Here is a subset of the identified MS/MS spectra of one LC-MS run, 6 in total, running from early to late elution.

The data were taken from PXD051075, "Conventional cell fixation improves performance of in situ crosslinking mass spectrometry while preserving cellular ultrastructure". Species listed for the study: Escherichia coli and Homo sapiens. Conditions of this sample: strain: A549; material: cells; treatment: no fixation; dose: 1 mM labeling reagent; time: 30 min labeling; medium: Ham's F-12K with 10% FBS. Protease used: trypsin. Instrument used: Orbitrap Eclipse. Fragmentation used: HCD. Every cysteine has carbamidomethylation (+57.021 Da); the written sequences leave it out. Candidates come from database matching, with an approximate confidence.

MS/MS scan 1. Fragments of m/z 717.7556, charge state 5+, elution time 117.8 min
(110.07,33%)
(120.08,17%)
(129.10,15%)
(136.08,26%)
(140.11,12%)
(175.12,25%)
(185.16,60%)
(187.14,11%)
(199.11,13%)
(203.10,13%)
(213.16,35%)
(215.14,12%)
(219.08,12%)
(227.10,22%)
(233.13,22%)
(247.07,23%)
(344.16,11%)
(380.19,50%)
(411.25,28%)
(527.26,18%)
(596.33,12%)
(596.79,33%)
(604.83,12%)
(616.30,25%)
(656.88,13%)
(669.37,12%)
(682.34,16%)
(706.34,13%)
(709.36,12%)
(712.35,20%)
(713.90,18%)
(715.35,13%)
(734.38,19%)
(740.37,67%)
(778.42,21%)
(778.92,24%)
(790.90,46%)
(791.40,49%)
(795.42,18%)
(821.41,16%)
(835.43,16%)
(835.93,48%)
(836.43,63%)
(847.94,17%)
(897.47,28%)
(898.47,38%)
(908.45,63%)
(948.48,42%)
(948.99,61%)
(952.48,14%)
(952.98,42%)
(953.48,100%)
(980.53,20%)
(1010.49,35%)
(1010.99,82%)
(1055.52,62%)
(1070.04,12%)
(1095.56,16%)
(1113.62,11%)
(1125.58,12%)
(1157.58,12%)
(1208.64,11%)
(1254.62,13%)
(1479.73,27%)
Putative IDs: {"IVQTYHVNMAGTNPYTTITPQEIN[Deamidated]GKWDHVR": 0.85}
Elemental formula: C159H242N44O49S
Precursor mass error: -2.8 ppm
Matched intensity: 35%
Backbone bonds with an ion: 12 of 30
Measured neutral mass: 3583.742 Da
Residues whose order the peaks leave open: I1-V2, Q3-A10, G11-N13, P14-Y15, T16-I18, P20-Q21, I23-N24, G25-K26, W27-D28, H29-V30
Identified fragments:
(110.07,33%) (H immonium)
(120.08,17%) (?)
(129.10,15%) (?)
(136.08,26%) (Y immonium)
(140.11,12%) (?)
(175.12,25%) (y(1))
(185.16,60%) (a(2))
(187.14,11%) (?)
(199.11,13%) (?)
(203.10,13%) (?)
(213.16,35%) (b(2))
(215.14,12%) (?)
(219.08,12%) (?)
(227.10,22%) (?)
(233.13,22%) (?)
(247.07,23%) (?)
(344.16,11%) (?)
(380.19,50%) (?)
(411.25,28%) (y(3))
(527.26,18%) (?)
(596.33,12%) (?)
(596.79,33%) (?)
(604.83,12%) (?)
(616.30,25%) (?)
(656.88,13%) (?)
(669.37,12%) (?)
(682.34,16%) (?)
(706.34,13%) (b(13)-H2O++)
(709.36,12%) (?)
(712.35,20%) (y(5))
(713.90,18%) (?)
(715.35,13%) (b(13)++)
(734.38,19%) (?)
(740.37,67%) (y(12)++)
(778.42,21%) (?)
(778.92,24%) (?)
(790.90,46%) (y(13)++)
(791.40,49%) (y(13)++ M+1)
(795.42,18%) (?)
(821.41,16%) (?)
(835.43,16%) (?)
(835.93,48%) (?)
(836.43,63%) (?)
(847.94,17%) (?)
(897.47,28%) (y(7))
(898.47,38%) (?)
(908.45,63%) (?)
(948.48,42%) (y(16)++)
(948.99,61%) (y(16)++ M+1)
(952.48,14%) (?)
(952.98,42%) (?)
(953.48,100%) (?)
(980.53,20%) (?)
(1010.49,35%) (?)
(1010.99,82%) (?)
(1055.52,62%) (?)
(1070.04,12%) (y(18)-NH3++)
(1095.56,16%) (?)
(1113.62,11%) (?)
(1125.58,12%) (y(9))
(1157.58,12%) (b(10))
(1208.64,11%) (?)
(1254.62,13%) (y(10))
(1479.73,27%) (y(12))

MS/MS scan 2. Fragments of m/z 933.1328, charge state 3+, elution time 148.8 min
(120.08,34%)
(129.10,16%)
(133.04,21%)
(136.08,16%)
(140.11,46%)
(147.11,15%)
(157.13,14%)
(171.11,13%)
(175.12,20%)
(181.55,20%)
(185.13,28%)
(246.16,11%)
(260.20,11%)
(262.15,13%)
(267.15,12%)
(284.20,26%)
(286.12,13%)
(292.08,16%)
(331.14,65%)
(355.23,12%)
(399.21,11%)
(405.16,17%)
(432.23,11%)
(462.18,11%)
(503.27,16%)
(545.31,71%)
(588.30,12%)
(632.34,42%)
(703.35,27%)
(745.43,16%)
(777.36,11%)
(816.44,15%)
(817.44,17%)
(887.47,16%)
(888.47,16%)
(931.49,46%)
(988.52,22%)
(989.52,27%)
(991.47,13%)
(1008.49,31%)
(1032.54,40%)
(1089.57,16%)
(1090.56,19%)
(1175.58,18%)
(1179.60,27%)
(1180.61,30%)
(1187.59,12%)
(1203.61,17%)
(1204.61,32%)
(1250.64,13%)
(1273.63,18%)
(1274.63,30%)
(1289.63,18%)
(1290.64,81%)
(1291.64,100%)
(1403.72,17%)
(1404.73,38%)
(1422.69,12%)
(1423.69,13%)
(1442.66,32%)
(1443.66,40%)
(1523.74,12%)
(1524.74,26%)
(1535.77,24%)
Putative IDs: {"IAVAAQNCYK[Propionyl]VTN[Deamidated]GAFTGEISPGMIK": 0.90}
Elemental formula: C123H197N31O39S2
Precursor mass error: -2.2 ppm
Matched intensity: 49%
Backbone bonds with an ion: 16 of 25
Measured neutral mass: 2796.377 Da
Residues whose order the peaks leave open: I1-A2, A5-Y9, N13-G14, G18-E19, P22-M24
Identified fragments:
(120.08,34%) (F immonium)
(129.10,16%) (y(1)-H2O)
(133.04,21%) (C(cam) immonium)
(136.08,16%) (Y immonium)
(140.11,46%) (?)
(147.11,15%) (y(1))
(157.13,14%) (a(2))
(171.11,13%) (?)
(175.12,20%) (?)
(181.55,20%) (?)
(185.13,28%) (b(2))
(246.16,11%) (?)
(260.20,11%) (y(2))
(262.15,13%) (?)
(267.15,12%) (?)
(284.20,26%) (b(3))
(286.12,13%) (internal-PGM)
(292.08,16%) (?)
(331.14,65%) (?)
(355.23,12%) (b(4))
(399.21,11%) (internal-PGMI)
(405.16,17%) (?)
(432.23,11%) (?)
(462.18,11%) (?)
(503.27,16%) (?)
(545.31,71%) (y(5))
(588.30,12%) (b(10)++)
(632.34,42%) (y(6))
(703.35,27%) (?)
(745.43,16%) (y(7))
(777.36,11%) (?)
(816.44,15%) (?)
(817.44,17%) (?)
(887.47,16%) (?)
(888.47,16%) (?)
(931.49,46%) (y(9))
(988.52,22%) (?)
(989.52,27%) (?)
(991.47,13%) (b(9))
(1008.49,31%) (?)
(1032.54,40%) (y(10))
(1089.57,16%) (?)
(1090.56,19%) (?)
(1175.58,18%) (b(10))
(1179.60,27%) (y(11))
(1180.61,30%) (y(11) M+1)
(1187.59,12%) (?)
(1203.61,17%) (?)
(1204.61,32%) (?)
(1250.64,13%) (y(12))
(1273.63,18%) (?)
(1274.63,30%) (?)
(1289.63,18%) (?)
(1290.64,81%) (y(13)-NH3)
(1291.64,100%) (y(13)-NH3 M+1)
(1403.72,17%) (?)
(1404.73,38%) (?)
(1422.69,12%) (y(14))
(1423.69,13%) (y(14) M+1)
(1442.66,32%) (?)
(1443.66,40%) (?)
(1523.74,12%) (y(15))
(1524.74,26%) (?)
(1535.77,24%) (?)

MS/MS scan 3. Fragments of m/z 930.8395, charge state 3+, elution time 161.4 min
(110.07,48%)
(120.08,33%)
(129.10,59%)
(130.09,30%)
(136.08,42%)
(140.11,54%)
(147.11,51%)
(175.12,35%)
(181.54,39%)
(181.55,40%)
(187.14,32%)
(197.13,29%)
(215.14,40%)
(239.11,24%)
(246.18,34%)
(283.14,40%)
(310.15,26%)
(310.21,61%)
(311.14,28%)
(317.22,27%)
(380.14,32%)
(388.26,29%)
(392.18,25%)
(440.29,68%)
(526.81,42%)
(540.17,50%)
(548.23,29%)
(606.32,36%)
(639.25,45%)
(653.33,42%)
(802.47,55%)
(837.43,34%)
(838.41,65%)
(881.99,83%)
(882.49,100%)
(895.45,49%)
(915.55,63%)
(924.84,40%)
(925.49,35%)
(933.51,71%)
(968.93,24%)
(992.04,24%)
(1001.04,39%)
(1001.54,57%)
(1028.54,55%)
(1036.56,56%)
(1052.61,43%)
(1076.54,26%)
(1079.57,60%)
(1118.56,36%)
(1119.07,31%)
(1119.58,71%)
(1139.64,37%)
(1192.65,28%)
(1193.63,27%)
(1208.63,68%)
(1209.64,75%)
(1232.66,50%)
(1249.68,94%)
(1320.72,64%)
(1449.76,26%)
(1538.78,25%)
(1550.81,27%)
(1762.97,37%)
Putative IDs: {"LTLYDIAHTPGVAADLSHIETK[Propionyl]AAVK": 0.85}
Elemental formula: C126H204N32O39
Precursor mass error: +0.1 ppm
Matched intensity: 48%
Backbone bonds with an ion: 14 of 25
Measured neutral mass: 2789.497 Da
Residues whose order the peaks leave open: L1-T2, L3-D5, H8-T9, P10-D15, E20-K22
Identified fragments:
(110.07,48%) (H immonium)
(120.08,33%) (?)
(129.10,59%) (y(1)-H2O)
(130.09,30%) (y(1)-NH3)
(136.08,42%) (Y immonium)
(140.11,54%) (?)
(147.11,51%) (y(1))
(175.12,35%) (?)
(181.54,39%) (?)
(181.55,40%) (?)
(187.14,32%) (a(2))
(197.13,29%) (b(2)-H2O)
(215.14,40%) (b(2))
(239.11,24%) (?)
(246.18,34%) (y(2))
(283.14,40%) (?)
(310.15,26%) (internal-AHT)
(310.21,61%) (b(3)-H2O)
(311.14,28%) (?)
(317.22,27%) (y(3))
(380.14,32%) (?)
(388.26,29%) (y(4))
(392.18,25%) (internal-LYD)
(440.29,68%) (?)
(526.81,42%) (y(9)++)
(540.17,50%) (?)
(548.23,29%) (?)
(606.32,36%) (b(5))
(639.25,45%) (?)
(653.33,42%) (?)
(802.47,55%) (y(7))
(837.43,34%) (?)
(838.41,65%) (?)
(881.99,83%) (y(17)++)
(882.49,100%) (y(17)++ M+1)
(895.45,49%) (?)
(915.55,63%) (y(8))
(924.84,40%) (parent-H2O+++)
(925.49,35%) (?)
(933.51,71%) (?)
(968.93,24%) (?)
(992.04,24%) (y(19)-H2O++)
(1001.04,39%) (y(19)++)
(1001.54,57%) (y(19)++ M+1)
(1028.54,55%) (b(9))
(1036.56,56%) (y(20)++)
(1052.61,43%) (y(9))
(1076.54,26%) (?)
(1079.57,60%) (?)
(1118.56,36%) (?)
(1119.07,31%) (?)
(1119.58,71%) (?)
(1139.64,37%) (y(10))
(1192.65,28%) (?)
(1193.63,27%) (b(22)-NH3++)
(1208.63,68%) (?)
(1209.64,75%) (?)
(1232.66,50%) (?)
(1249.68,94%) (?)
(1320.72,64%) (?)
(1449.76,26%) (?)
(1538.78,25%) (b(15))
(1550.81,27%) (?)
(1762.97,37%) (y(17))

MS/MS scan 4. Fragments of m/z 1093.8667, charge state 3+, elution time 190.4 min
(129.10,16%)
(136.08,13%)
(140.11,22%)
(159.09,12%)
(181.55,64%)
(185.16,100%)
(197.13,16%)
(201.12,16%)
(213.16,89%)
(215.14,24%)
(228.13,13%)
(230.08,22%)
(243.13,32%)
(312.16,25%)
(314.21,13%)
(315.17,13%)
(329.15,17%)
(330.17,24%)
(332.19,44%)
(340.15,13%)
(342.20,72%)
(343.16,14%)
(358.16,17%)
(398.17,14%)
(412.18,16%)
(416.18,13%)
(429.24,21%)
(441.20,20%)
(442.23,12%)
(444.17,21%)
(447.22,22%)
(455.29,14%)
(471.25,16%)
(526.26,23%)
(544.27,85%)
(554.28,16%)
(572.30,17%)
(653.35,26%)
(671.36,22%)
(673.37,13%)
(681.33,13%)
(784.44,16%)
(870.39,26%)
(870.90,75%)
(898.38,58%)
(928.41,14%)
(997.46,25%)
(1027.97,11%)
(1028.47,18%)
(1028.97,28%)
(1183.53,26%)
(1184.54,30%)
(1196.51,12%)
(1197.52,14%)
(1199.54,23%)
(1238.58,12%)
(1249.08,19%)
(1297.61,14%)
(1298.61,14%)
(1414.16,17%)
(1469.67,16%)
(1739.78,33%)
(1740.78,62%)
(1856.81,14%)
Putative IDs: {"VLELDTLVDNLSIDPSSGDIWVGCHPN[Deamidated]GQK": 0.90}
Elemental formula: C142H223N37O50S
Precursor mass error: +0.5 ppm
Matched intensity: 72%
Backbone bonds with an ion: 14 of 29
Measured neutral mass: 3278.578 Da
Residues whose order the peaks leave open: V1-L2, D5-T6, V8-L11, S12-D14, P15-I20, G23-C24, G28-K30
Identified fragments:
(129.10,16%) (y(1)-H2O)
(136.08,13%) (?)
(140.11,22%) (?)
(159.09,12%) (W immonium)
(181.55,64%) (?)
(185.16,100%) (a(2))
(197.13,16%) (internal-TL-H2O)
(201.12,16%) (internal-LS)
(213.16,89%) (b(2))
(215.14,24%) (internal-TL)
(228.13,13%) (internal-NL)
(230.08,22%) (internal-DN)
(243.13,32%) (internal-LE)
(312.16,25%) (internal-LDT-H2O)
(314.21,13%) (a(3))
(315.17,13%) (y(3)-NH3)
(329.15,17%) (internal-VDN)
(330.17,24%) (internal-LDT)
(332.19,44%) (y(3))
(340.15,13%) (internal-ELD-H2O)
(342.20,72%) (b(3))
(343.16,14%) (internal-DNL)
(358.16,17%) (internal-ELD)
(398.17,14%) (internal-PN[Deamidated]GQ)
(412.18,16%) (?)
(416.18,13%) (?)
(429.24,21%) (internal-DTLV)
(441.20,20%) (?)
(442.23,12%) (internal-LVDN)
(444.17,21%) (internal-PSSGD)
(447.22,22%) (y(4))
(455.29,14%) (b(4))
(471.25,16%) (internal-LELD)
(526.26,23%) (?)
(544.27,85%) (y(5))
(554.28,16%) (?)
(572.30,17%) (?)
(653.35,26%) (b(6)-H2O)
(671.36,22%) (b(6))
(673.37,13%) (?)
(681.33,13%) (y(6))
(784.44,16%) (b(7))
(870.39,26%) (y(16)++)
(870.90,75%) (?)
(898.38,58%) (y(8))
(928.41,14%) (?)
(997.46,25%) (y(9))
(1027.97,11%) (y(19)++)
(1028.47,18%) (y(19)++ M+1)
(1028.97,28%) (y(19)++ M+2)
(1183.53,26%) (y(10))
(1184.54,30%) (y(10) M+1)
(1196.51,12%) (?)
(1197.52,14%) (?)
(1199.54,23%) (?)
(1238.58,12%) (?)
(1249.08,19%) (?)
(1297.61,14%) (?)
(1298.61,14%) (?)
(1414.16,17%) (?)
(1469.67,16%) (?)
(1739.78,33%) (y(16))
(1740.78,62%) (y(16) M+1)
(1856.81,14%) (?)

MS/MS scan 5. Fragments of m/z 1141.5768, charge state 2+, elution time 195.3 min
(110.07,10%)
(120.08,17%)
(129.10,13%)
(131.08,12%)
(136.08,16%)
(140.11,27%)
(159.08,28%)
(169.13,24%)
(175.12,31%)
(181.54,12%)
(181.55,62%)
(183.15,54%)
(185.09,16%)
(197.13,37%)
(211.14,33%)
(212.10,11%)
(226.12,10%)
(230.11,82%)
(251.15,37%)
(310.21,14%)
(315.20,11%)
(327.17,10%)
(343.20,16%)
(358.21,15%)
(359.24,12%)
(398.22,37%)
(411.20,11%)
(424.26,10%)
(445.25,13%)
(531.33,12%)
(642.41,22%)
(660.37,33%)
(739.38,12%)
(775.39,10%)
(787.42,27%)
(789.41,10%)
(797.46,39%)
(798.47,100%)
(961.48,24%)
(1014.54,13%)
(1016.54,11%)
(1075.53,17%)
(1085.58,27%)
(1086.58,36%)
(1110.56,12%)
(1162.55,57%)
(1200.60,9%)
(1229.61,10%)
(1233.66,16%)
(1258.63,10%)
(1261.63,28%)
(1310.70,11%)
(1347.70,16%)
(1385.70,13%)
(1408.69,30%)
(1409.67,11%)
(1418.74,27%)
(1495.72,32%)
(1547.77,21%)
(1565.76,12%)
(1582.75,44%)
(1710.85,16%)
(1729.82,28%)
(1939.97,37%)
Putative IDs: {"SAALPIFSSFVSNWDEATK[Propionyl]R": 0.90}
Elemental formula: C104H156N26O32
Precursor mass error: +0.5 ppm
Matched intensity: 40%
Backbone bonds with an ion: 16 of 19
Measured neutral mass: 2281.139 Da
Residues whose order the peaks leave open: S1-A2, P5-I6, A17-T18
Identified fragments:
(110.07,10%) (?)
(120.08,17%) (F immonium)
(129.10,13%) (?)
(131.08,12%) (a(2))
(136.08,16%) (?)
(140.11,27%) (?)
(159.08,28%) (b(2))
(169.13,24%) (?)
(175.12,31%) (y(1))
(181.54,12%) (?)
(181.55,62%) (?)
(183.15,54%) (?)
(185.09,16%) (?)
(197.13,37%) (?)
(211.14,33%) (?)
(212.10,11%) (b(3)-H2O)
(226.12,10%) (?)
(230.11,82%) (b(3))
(251.15,37%) (?)
(310.21,14%) (?)
(315.20,11%) (a(4))
(327.17,10%) (?)
(343.20,16%) (b(4))
(358.21,15%) (internal-PIF)
(359.24,12%) (y(2))
(398.22,37%) (?)
(411.20,11%) (?)
(424.26,10%) (?)
(445.25,13%) (internal-PIFS)
(531.33,12%) (y(4))
(642.41,22%) (?)
(660.37,33%) (y(5))
(739.38,12%) (?)
(775.39,10%) (y(6))
(787.42,27%) (?)
(789.41,10%) (?)
(797.46,39%) (?)
(798.47,100%) (?)
(961.48,24%) (y(7))
(1014.54,13%) (?)
(1016.54,11%) (?)
(1075.53,17%) (y(8))
(1085.58,27%) (?)
(1086.58,36%) (?)
(1110.56,12%) (?)
(1162.55,57%) (y(9))
(1200.60,9%) (?)
(1229.61,10%) (?)
(1233.66,16%) (?)
(1258.63,10%) (?)
(1261.63,28%) (y(10))
(1310.70,11%) (?)
(1347.70,16%) (?)
(1385.70,13%) (?)
(1408.69,30%) (y(11))
(1409.67,11%) (?)
(1418.74,27%) (?)
(1495.72,32%) (y(12))
(1547.77,21%) (?)
(1565.76,12%) (?)
(1582.75,44%) (y(13))
(1710.85,16%) (?)
(1729.82,28%) (y(14))
(1939.97,37%) (y(16))

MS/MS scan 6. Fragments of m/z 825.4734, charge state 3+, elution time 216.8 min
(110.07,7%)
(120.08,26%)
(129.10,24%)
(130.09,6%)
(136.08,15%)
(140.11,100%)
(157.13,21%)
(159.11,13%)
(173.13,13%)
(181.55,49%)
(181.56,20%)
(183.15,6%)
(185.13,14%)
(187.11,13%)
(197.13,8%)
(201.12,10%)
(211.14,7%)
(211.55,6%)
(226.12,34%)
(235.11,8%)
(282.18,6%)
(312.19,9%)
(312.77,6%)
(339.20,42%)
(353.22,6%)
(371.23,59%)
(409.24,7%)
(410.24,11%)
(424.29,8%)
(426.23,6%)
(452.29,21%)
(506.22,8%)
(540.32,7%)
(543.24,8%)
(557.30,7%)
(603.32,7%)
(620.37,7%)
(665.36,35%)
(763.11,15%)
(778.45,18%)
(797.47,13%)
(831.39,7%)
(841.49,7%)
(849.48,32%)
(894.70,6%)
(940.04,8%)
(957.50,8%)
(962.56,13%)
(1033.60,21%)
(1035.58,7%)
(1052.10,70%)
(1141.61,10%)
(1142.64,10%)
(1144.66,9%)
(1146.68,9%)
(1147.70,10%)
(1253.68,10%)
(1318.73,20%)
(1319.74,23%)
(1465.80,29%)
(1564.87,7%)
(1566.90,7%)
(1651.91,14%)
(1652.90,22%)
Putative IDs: {"SVK[Propionyl]PQILSVFGDIALAIGGEFKK as its M+1 isotope": 0.90}
Elemental formula: C116H189N27O32
Matched intensity: 51%
Backbone bonds with an ion: 12 of 22
Measured neutral mass: 2473.398 Da (M+1 peak)
Residues whose order the peaks leave open: S1-V2, P4-L7, G11-D12, G18-K23
Identified fragments:
(110.07,7%) (?)
(120.08,26%) (F immonium)
(129.10,24%) (y(1)-H2O)
(130.09,6%) (y(1)-NH3)
(136.08,15%) (?)
(140.11,100%) (?)
(157.13,21%) (?)
(159.11,13%) (a(2))
(173.13,13%) (?)
(181.55,49%) (?)
(181.56,20%) (?)
(183.15,6%) (?)
(185.13,14%) (?)
(187.11,13%) (b(2))
(197.13,8%) (?)
(201.12,10%) (?)
(211.14,7%) (?)
(211.55,6%) (?)
(226.12,34%) (?)
(235.11,8%) (?)
(282.18,6%) (?)
(312.19,9%) (?)
(312.77,6%) (?)
(339.20,42%) (internal-PQI)
(353.22,6%) (b(3)-H2O)
(371.23,59%) (b(3))
(409.24,7%) (?)
(410.24,11%) (internal-K[Propionyl]PQ)
(424.29,8%) (?)
(426.23,6%) (?)
(452.29,21%) (internal-PQIL)
(506.22,8%) (?)
(540.32,7%) (?)
(543.24,8%) (?)
(557.30,7%) (?)
(603.32,7%) (?)
(620.37,7%) (?)
(665.36,35%) (y(6))
(763.11,15%) (y(21)+++)
(778.45,18%) (y(7))
(797.47,13%) (?)
(831.39,7%) (?)
(841.49,7%) (?)
(849.48,32%) (y(8))
(894.70,6%) (?)
(940.04,8%) (?)
(957.50,8%) (?)
(962.56,13%) (y(9))
(1033.60,21%) (y(10))
(1035.58,7%) (?)
(1052.10,70%) (y(20)++)
(1141.61,10%) (?)
(1142.64,10%) (?)
(1144.66,9%) (?)
(1146.68,9%) (y(11))
(1147.70,10%) (?)
(1253.68,10%) (?)
(1318.73,20%) (y(13))
(1319.74,23%) (y(13) M+1)
(1465.80,29%) (y(14))
(1564.87,7%) (y(15))
(1566.90,7%) (?)
(1651.91,14%) (y(16))
(1652.90,22%) (y(16) M+1)